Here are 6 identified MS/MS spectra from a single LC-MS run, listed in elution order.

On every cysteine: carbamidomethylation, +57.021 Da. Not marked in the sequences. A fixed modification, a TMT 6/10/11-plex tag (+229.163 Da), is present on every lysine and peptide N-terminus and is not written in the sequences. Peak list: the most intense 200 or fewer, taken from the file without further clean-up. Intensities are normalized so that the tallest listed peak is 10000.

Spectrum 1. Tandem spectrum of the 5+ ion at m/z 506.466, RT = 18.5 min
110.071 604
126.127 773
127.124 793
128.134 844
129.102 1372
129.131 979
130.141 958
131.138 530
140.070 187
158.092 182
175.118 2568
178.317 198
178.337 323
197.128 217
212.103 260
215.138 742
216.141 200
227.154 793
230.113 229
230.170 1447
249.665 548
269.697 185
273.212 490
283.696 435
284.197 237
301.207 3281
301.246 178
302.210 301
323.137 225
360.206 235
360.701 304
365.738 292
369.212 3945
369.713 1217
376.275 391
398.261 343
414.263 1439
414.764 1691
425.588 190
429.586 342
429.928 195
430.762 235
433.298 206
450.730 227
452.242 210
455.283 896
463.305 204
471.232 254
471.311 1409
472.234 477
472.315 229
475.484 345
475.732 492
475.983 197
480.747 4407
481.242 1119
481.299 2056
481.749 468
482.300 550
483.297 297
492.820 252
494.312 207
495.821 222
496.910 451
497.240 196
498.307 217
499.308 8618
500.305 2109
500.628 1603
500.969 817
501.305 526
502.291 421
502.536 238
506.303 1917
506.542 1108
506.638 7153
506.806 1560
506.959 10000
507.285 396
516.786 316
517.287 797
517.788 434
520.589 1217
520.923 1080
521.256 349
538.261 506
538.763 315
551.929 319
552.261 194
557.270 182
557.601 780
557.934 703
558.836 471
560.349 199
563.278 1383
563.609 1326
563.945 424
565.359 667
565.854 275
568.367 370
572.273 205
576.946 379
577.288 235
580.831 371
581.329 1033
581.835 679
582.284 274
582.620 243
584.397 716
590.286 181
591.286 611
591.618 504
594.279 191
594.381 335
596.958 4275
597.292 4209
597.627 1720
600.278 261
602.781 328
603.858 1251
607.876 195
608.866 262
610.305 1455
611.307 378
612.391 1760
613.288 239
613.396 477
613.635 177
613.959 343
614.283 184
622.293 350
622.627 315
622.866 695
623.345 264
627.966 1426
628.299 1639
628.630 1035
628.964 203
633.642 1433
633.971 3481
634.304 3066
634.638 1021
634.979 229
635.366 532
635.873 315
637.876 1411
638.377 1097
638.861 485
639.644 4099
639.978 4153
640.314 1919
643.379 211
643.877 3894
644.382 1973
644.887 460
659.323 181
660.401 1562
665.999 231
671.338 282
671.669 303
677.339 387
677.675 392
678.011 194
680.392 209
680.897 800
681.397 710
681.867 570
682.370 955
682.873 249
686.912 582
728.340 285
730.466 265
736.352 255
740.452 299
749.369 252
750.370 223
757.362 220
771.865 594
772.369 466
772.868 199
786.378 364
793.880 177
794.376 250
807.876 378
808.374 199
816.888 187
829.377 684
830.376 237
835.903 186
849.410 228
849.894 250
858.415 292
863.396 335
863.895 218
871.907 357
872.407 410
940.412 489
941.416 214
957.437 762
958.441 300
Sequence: APTIQTQAQREDGHRPNSHR, probability 0.99
Assignments: imm H 110.071, reporter 126.127, reporter 127.124, reporter 128.134, reporter 129.131, reporter 130.141, reporter 131.138, y1-NH3 158.092, y1 175.118, int(TI-H2O) 197.128, int(PN) 212.103, int(TI) 215.138, int(TI) iso1 216.141, int(QT) 230.113, whole tag 230.170, a1 273.212, b1 301.207, b1 iso1 302.210, b2 398.261, a3 471.311, y8-NH3++ 472.234, a3 iso1 472.315, y8++ 480.747, b3-H2O 481.299, b3-H2O iso1 482.300, y12+++ 496.910, y12+++ iso1 497.240, b3 499.308, y13+++ 520.589, y13+++ iso1 520.923, y13+++ iso2 521.256, y9++ 538.261, y9++ iso1 538.763, y14+++ 563.278, y14+++ iso1 563.609, y14+++ iso2 563.945, a4 584.397, b4-H2O 594.381, y15+++ 596.958, y15+++ iso1 597.292, y15+++ iso2 597.627, y10++ 602.781, y5 610.305, y5 iso1 611.307, b4 612.391, b4 iso1 613.396, y16+++ 639.644, y16+++ iso1 639.978, y16+++ iso2 640.314, y17+++ 677.339, y17+++ iso1 677.675, y17+++ iso2 678.011, y12-NH3++ 736.352, b5 740.452, y13-NH3++ 771.865, y13-NH3++ iso1 772.369, y13-NH3++ iso2 772.868, y14-NH3++ 835.903

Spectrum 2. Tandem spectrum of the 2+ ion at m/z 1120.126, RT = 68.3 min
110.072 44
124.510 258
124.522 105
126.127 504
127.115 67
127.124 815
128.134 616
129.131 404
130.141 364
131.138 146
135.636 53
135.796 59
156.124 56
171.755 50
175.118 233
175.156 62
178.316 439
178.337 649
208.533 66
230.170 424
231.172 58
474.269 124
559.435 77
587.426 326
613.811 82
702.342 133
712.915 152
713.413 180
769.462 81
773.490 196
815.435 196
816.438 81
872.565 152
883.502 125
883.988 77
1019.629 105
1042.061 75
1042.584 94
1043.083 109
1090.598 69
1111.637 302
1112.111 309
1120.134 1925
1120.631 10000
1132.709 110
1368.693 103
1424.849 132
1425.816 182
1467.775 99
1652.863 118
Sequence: KGEVFLYEIGGNIGER, probability 0.99
Assignments: reporter 126.127, reporter 127.124, reporter 128.134, reporter 129.131, reporter 130.141, reporter 131.138, y1 175.118, whole tag 230.170, whole tag iso1 231.172, y4 474.269, a1 559.435, b1 587.426, y7 702.342, b8++ 712.915, b8++ iso1 713.413, b9++ 769.462, b3 773.490, y8 815.435, y8 iso1 816.438, b4 872.565, b12++ 883.502, b5 1019.629, precursor-NH3++ 1111.637, precursor++ 1120.134, b6 1132.709

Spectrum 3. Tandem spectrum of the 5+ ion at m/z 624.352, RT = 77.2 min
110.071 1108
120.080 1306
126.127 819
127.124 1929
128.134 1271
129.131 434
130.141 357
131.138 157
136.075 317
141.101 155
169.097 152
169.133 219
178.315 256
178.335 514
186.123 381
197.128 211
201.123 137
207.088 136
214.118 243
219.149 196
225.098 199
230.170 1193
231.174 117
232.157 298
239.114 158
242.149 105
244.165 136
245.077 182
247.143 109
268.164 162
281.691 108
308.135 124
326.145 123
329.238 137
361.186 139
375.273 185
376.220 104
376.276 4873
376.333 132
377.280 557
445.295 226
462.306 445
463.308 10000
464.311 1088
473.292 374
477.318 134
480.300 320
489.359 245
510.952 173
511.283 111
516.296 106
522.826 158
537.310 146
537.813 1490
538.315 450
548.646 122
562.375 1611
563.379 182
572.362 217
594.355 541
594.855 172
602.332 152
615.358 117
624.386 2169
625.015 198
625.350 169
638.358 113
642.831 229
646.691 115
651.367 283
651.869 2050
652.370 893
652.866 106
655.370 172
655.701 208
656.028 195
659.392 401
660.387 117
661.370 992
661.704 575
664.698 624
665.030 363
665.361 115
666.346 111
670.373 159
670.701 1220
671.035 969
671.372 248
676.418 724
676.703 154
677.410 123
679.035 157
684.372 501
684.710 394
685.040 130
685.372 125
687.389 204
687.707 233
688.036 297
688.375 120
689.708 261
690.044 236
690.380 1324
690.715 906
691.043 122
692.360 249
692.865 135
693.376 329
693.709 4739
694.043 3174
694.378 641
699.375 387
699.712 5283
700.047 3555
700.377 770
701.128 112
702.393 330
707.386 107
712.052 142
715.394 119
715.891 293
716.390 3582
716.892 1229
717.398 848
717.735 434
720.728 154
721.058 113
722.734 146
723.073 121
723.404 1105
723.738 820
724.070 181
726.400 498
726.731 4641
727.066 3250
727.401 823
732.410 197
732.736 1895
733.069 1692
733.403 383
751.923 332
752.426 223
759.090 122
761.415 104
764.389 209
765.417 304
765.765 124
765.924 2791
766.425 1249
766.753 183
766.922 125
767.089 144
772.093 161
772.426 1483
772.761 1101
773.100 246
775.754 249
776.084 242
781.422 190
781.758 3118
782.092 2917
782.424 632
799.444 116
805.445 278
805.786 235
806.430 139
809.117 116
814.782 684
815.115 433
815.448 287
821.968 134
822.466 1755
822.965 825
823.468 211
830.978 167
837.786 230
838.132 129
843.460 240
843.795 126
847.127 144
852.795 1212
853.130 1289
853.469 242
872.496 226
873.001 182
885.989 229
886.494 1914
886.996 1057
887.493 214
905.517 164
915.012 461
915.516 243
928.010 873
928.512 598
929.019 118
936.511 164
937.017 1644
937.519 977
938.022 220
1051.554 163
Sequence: SGVEKDLDEVLQTHSVFVNVSK, probability 0.99
Assignments: imm H 110.071, imm F 120.080, reporter 126.127, reporter 127.124, reporter 128.134, reporter 129.131, reporter 130.141, reporter 131.138, int(VN-CO) 186.123, int(HS-H2O) 207.088, int(VN) 214.118, int(VF-CO) 219.149, int(HS) 225.098, whole tag 230.170, whole tag iso1 231.174, y2++ 232.157, int(TH) 239.114, int(LQ) 242.149, int(DE) 245.077, int(VF) 247.143, y3++ 281.691, int(THS-H2O) 308.135, int(THS) 326.145, int(FVN) 361.186, y1 376.276, y1 iso1 377.280, a3 445.295, y2 463.308, y2 iso1 464.311, b3 473.292, b5++ 480.300, b6++ 537.813, b6++ iso1 538.315, y3 562.375, y3 iso1 563.379, b7++ 594.355, b7++ iso1 594.855, b4 602.332, b8++ 651.869, b8++ iso1 652.370, b8++ iso2 652.866, y4-NH3 659.392, b14+++ 670.701, b14+++ iso1 671.035, b14+++ iso2 671.372, y4 676.418, b15+++ 699.712, b15+++ iso1 700.047, b15+++ iso2 700.377, b9-H2O++ 707.386, b9++ 716.390, b9++ iso1 716.892, b9++ iso2 717.398, b16+++ 732.736, b16+++ iso1 733.069, b16+++ iso2 733.403, b10++ 765.924, b10++ iso1 766.425, b10++ iso2 766.922, b17+++ 781.758, b17+++ iso1 782.092, b17+++ iso2 782.424, b18+++ 814.782, b18+++ iso1 815.115, b18+++ iso2 815.448, b11++ 822.466, b11++ iso1 822.965, b11++ iso2 823.468, b19+++ 852.795, b19+++ iso1 853.130, b19+++ iso2 853.469, b12++ 886.494, b12++ iso1 886.996, b12++ iso2 887.493, b13-H2O++ 928.010, b13-H2O++ iso1 928.512, b13-H2O++ iso2 929.019, b13++ 937.017, b13++ iso1 937.519, b13++ iso2 938.022

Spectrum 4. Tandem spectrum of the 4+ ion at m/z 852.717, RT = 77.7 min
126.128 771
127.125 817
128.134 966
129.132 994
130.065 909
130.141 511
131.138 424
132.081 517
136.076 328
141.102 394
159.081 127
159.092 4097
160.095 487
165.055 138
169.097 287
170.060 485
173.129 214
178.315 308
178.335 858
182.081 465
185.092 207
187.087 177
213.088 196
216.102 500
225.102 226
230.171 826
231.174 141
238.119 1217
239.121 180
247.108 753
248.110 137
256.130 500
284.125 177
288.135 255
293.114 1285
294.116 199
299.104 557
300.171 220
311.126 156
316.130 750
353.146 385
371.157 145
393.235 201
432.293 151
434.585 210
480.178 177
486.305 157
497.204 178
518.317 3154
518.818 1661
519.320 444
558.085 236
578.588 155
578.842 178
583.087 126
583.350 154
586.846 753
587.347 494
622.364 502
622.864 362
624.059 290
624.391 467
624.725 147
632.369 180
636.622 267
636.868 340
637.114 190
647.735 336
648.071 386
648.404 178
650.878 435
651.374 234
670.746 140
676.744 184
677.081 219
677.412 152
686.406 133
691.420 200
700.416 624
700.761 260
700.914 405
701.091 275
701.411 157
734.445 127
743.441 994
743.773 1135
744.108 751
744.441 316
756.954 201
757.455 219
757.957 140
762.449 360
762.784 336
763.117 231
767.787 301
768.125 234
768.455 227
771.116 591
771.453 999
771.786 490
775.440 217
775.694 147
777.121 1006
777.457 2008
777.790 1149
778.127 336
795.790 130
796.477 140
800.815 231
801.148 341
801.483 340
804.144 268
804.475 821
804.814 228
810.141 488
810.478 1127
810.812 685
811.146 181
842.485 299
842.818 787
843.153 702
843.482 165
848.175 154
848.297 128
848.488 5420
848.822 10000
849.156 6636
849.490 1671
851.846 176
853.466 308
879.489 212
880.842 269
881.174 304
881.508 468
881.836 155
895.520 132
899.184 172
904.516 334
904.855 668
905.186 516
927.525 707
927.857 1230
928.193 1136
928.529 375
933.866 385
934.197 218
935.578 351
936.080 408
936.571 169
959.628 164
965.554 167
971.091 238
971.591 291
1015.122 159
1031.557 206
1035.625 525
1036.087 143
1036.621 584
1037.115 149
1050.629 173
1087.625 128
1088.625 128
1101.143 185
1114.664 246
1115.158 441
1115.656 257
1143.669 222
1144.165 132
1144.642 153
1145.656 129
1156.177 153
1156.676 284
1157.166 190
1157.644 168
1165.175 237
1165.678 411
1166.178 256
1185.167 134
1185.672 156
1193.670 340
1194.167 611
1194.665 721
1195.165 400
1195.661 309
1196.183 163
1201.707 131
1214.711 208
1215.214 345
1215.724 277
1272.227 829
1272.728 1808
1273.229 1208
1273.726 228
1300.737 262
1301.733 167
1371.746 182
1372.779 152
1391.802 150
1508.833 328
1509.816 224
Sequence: YLKGDHAGVLKASAETVDPASLWEY, probability 0.99
Assignments: reporter 126.128, reporter 127.125, reporter 128.134, reporter 129.132, reporter 130.141, reporter 131.138, imm Y 136.076, imm W 159.092, imm W iso1 160.095, y1 182.081, whole tag 230.171, whole tag iso1 231.174, int(PAS-H2O) 238.119, int(PAS-H2O) iso1 239.121, int(PAS) 256.130, int(DPA) 284.125, y2-H2O 293.114, y2-H2O iso1 294.116, y2 311.126, int(DPAS) 371.157, b1 393.235, b3++ 432.293, y3 497.204, b5++ 518.317, b5++ iso1 518.818, b5++ iso2 519.320, b6++ 586.846, b6++ iso1 587.347, b7++ 622.364, b7++ iso1 622.864, b11+++ 624.059, b11+++ iso1 624.391, b11+++ iso2 624.725, b12+++ 647.735, b12+++ iso1 648.071, b12+++ iso2 648.404, b8++ 650.878, b8++ iso1 651.374, b13+++ 676.744, b13+++ iso1 677.081, b13+++ iso2 677.412, b9++ 700.416, b9++ iso1 700.914, b9++ iso2 701.411, b15+++ 743.441, b15+++ iso1 743.773, b15+++ iso2 744.108, b15+++ iso3 744.441, b10++ 756.954, b10++ iso1 757.455, b10++ iso2 757.957, b16+++ 777.121, b16+++ iso1 777.457, b16+++ iso2 777.790, b16+++ iso3 778.127, b17+++ 810.141, b17+++ iso1 810.478, b17+++ iso2 810.812, b17+++ iso3 811.146, b18+++ 848.488, b18+++ iso1 848.822, b18+++ iso2 849.156, b18+++ iso3 849.490, b19+++ 880.842, b19+++ iso1 881.174, b19+++ iso2 881.508, b19+++ iso3 881.836, b20+++ 904.516, b20+++ iso1 904.855, b20+++ iso2 905.186, b11++ 935.578, b11++ iso1 936.080, b12++ 971.091, b12++ iso1 971.591, b5 1035.625, b5 iso1 1036.621, b15++ 1114.664, b15++ iso1 1115.158, b15++ iso2 1115.656, b16-H2O++ 1156.177, b16-NH3++ 1156.676, b16++ 1165.175, b16++ iso1 1165.678, b16++ iso2 1166.178, b17++ 1214.711, b17++ iso1 1215.214, b17++ iso2 1215.724, b18++ 1272.227, b18++ iso1 1272.728, b18++ iso2 1273.229, b18++ iso3 1273.726, b8 1300.737, b8 iso1 1301.733

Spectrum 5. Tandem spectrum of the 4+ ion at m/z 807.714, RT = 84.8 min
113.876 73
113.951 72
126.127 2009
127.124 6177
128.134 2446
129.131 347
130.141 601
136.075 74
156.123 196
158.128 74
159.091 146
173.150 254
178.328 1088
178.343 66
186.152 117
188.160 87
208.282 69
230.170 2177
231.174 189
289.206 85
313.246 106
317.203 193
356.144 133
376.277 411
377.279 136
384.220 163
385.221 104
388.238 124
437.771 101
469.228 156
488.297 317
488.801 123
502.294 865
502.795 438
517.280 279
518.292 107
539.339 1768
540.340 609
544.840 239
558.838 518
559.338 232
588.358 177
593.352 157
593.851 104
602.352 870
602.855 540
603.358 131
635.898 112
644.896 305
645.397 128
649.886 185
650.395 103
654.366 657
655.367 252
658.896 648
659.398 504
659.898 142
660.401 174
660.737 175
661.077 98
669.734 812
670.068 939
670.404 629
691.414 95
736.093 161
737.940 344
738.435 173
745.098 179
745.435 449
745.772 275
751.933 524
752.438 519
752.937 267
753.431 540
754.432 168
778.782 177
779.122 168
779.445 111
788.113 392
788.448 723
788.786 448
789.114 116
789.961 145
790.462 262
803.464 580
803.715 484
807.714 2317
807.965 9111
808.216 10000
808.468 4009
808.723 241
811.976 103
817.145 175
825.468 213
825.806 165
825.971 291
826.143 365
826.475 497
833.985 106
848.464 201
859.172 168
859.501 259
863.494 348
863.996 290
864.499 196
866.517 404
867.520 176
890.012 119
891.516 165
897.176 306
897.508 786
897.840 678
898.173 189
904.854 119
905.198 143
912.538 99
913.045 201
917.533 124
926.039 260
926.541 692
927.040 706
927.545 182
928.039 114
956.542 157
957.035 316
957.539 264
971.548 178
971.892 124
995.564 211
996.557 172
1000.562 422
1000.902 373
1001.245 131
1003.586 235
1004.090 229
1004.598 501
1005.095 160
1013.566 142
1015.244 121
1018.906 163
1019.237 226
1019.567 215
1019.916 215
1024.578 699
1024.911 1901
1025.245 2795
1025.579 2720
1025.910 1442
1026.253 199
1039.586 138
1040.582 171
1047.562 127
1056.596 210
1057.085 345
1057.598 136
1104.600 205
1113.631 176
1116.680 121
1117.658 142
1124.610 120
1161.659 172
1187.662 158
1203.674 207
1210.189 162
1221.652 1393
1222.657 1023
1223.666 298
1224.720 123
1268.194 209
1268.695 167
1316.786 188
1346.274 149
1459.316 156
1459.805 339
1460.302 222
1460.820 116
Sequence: SAEKEISLWFKPEELVDYK, probability 0.99
Assignments: reporter 126.127, reporter 127.124, reporter 128.134, reporter 129.131, reporter 130.141, imm Y 136.075, imm W 159.091, whole tag 230.170, whole tag iso1 231.174, a1 289.206, b1 317.203, int(PEE) 356.144, y1 376.277, y1 iso1 377.279, b2 388.238, b4++ 437.771, int(PEEL) 469.228, b5++ 502.294, b5++ iso1 502.795, b3 517.280, y2 539.339, y2 iso1 540.340, b6++ 558.838, b6++ iso1 559.338, b7-H2O++ 593.352, b7-H2O++ iso1 593.851, b7++ 602.352, b7++ iso1 602.855, b7++ iso2 603.358, b8-H2O++ 649.886, y3 654.366, y3 iso1 655.367, b8++ 658.896, b8++ iso1 659.398, b8++ iso2 659.898, b8++ iso3 660.401, b11+++ 669.734, b11+++ iso1 670.068, b11+++ iso2 670.404, int(WFK) 691.414, b13+++ 745.098, b13+++ iso1 745.435, b13+++ iso2 745.772, b9++ 751.933, b9++ iso1 752.438, b9++ iso2 752.937, y4 753.431, y4 iso1 754.432, b14+++ 788.113, b14+++ iso1 788.448, b14+++ iso2 788.786, b14+++ iso3 789.114, y9++ 789.961, y9++ iso1 790.462, precursor-NH3++++ 803.464, precursor-NH3++++ iso1 803.715, precursor++++ 807.714, b10++ 825.468, b10++ iso1 825.971, b10++ iso2 826.475, y10++ 863.494, y10++ iso1 863.996, y10++ iso2 864.499, y5 866.517, y5 iso1 867.520, b17+++ 897.176, b17+++ iso1 897.508, b17+++ iso2 897.840, b17+++ iso3 898.173, y11++ 956.542, y11++ iso1 957.035, y11++ iso2 957.539, y6 995.564, b5 1003.586, y13++ 1056.596, b6 1116.680, y7 1124.610, y8 1221.652, y8 iso1 1222.657, y8 iso2 1223.666, b8 1316.786

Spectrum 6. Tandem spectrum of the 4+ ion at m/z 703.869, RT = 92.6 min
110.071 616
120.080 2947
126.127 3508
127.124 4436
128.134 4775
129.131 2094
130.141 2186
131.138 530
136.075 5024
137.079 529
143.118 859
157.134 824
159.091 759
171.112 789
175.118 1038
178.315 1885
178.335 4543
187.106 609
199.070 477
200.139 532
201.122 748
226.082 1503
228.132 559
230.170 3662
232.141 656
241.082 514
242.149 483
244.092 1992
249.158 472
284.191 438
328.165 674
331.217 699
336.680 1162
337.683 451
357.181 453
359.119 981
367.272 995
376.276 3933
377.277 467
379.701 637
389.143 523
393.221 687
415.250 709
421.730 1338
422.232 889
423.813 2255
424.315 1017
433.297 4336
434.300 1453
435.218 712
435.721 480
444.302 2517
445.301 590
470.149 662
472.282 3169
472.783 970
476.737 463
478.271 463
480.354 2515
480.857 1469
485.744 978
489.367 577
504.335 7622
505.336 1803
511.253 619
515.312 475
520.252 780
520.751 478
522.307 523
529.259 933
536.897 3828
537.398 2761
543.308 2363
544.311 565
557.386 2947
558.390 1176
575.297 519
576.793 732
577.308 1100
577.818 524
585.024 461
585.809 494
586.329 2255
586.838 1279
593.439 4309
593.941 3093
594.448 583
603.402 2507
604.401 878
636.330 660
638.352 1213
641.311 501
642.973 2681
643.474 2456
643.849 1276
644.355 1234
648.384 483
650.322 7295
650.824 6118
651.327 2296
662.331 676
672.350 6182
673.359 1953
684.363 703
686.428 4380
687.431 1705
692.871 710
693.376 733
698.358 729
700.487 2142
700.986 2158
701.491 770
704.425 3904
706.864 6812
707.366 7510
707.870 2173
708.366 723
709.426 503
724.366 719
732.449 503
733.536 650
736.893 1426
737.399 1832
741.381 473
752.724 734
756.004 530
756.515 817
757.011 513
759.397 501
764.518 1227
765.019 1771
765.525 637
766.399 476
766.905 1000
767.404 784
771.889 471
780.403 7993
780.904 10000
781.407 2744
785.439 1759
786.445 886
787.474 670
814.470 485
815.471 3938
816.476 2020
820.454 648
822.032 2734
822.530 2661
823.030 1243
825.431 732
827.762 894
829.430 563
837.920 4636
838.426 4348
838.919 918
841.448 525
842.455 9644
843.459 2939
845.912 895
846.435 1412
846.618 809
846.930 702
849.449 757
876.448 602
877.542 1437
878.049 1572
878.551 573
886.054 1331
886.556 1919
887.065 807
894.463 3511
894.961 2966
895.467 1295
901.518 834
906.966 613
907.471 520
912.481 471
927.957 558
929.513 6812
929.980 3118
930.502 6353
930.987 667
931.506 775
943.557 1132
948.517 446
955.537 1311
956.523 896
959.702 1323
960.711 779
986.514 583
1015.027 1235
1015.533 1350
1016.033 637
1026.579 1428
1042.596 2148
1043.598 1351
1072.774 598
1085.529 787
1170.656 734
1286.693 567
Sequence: DGTTHQTSLELFMYLNEVAGK, probability 0.99
Assignments: imm H 110.071, imm F 120.080, reporter 126.127, reporter 127.124, reporter 128.134, reporter 129.131, reporter 130.141, reporter 131.138, imm Y 136.075, imm Y iso1 137.079, int(VAG) 228.132, whole tag 230.170, y1 376.276, y1 iso1 377.277, y2 433.297, y2 iso1 434.300, b6++ 435.218, b6++ iso1 435.721, b7-H2O++ 476.737, b7++ 485.744, y3 504.335, y3 iso1 505.336, b8-H2O++ 520.252, b8-H2O++ iso1 520.751, b8++ 529.259, b9-H2O++ 576.793, y4 603.402, y4 iso1 604.401, b10-H2O++ 641.311, b10++ 650.322, b10++ iso1 650.824, b10++ iso2 651.327, b11-NH3++ 698.358, b11++ 706.864, b11++ iso1 707.366, b11++ iso2 707.870, b11++ iso3 708.366, y5 732.449, b12-NH3++ 771.889, b12++ 780.403, b12++ iso1 780.904, b12++ iso2 781.407, b13++ 845.912
Probably co-isolated: TILEENIQDQDVLLLIKK/4 at m/z 703.93, with b2 444.302, b3 557.386, b4 686.428, y2 733.536, b5 815.471, y3 846.618, b6 929.513, y4 959.702, b7 1042.596, b8 1170.656

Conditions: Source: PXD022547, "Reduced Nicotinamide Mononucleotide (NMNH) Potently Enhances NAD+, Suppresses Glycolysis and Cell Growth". The biological material was derived from Homo sapiens. Experimental condition: material: cultured cells. Proteolysis was carried out with trypsin. MS/MS on Orbitrap Fusion Lumos, fragmentation by HCD.